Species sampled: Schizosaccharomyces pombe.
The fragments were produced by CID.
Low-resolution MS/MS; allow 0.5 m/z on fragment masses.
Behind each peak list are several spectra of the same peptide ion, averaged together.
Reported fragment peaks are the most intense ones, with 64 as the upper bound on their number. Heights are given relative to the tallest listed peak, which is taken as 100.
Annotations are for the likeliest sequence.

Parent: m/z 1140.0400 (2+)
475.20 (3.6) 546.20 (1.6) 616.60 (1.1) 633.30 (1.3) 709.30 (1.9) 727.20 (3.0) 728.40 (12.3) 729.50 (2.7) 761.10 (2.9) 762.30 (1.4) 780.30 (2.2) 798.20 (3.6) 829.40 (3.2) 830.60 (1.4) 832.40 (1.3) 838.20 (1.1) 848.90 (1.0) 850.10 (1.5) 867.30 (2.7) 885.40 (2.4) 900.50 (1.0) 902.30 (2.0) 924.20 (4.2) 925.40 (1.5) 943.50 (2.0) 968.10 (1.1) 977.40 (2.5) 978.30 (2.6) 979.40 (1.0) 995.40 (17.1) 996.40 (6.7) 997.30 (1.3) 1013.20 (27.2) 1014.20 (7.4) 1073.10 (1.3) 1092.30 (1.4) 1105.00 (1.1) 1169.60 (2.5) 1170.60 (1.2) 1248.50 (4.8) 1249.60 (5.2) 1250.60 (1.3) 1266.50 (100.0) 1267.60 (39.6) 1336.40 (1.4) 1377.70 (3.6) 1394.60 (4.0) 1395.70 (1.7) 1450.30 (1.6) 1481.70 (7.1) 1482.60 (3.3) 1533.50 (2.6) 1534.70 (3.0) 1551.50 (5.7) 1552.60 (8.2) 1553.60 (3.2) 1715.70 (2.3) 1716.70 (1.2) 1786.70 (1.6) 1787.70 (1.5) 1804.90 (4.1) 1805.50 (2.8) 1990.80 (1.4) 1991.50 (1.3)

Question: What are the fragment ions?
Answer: 475.20 [y3], 727.20 [b6], 728.40 [y6], 729.50 [y6 13C], 780.30 [b7-H2O], 798.20 [b7], 829.40 [y7], 830.60 [y7 13C], 867.30 [b8-H2O], 885.40 [b8], 995.40 [b9-H2O], 1013.20 [b9], 1014.20 [b9 13C], 1169.60 [y10], 1170.60 [y10 13C], 1248.50 [y11-H2O], 1249.60 [y11-NH3], 1250.60 [y11-NH3 13C], 1266.50 [y11], 1267.60 [y11 13C], 1377.70 [y12-NH3], 1394.60 [y12], 1395.70 [y12 13C], 1481.70 [y13], 1482.60 [y13 13C], 1533.50 [b14-H2O], 1551.50 [b14], 1552.60 [y14], 1553.60 [y14 13C], 1715.70 [y15], 1716.70 [y15 13C], 1804.90 [b17], 1990.80 [b18]

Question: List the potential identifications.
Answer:
#1 YASELYASQPPENTPGVWNR [0.99]